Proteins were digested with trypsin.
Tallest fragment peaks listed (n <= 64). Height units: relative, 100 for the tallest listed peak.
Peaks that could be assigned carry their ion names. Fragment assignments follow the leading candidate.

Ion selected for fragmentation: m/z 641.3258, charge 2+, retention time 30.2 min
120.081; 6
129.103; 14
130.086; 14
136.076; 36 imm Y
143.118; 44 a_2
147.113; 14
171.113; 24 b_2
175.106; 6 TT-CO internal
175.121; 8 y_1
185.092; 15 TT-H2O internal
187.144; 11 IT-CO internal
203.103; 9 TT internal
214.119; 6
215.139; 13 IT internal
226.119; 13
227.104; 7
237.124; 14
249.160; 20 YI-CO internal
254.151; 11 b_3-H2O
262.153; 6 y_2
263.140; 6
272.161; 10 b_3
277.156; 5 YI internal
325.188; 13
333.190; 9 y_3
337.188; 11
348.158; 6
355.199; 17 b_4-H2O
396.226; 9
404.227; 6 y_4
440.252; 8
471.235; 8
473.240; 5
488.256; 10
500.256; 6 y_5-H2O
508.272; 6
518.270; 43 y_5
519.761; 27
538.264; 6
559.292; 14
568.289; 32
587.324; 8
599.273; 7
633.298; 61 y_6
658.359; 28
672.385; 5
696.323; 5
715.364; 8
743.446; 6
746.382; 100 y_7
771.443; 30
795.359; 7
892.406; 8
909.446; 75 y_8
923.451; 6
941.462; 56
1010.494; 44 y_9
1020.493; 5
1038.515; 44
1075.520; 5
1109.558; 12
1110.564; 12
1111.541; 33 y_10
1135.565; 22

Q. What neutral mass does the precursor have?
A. The calculation (m/z − 1.00728) × 2 returns 1280.637 Da.

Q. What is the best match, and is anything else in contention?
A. GITTYIDNAASR (prob. 0.99)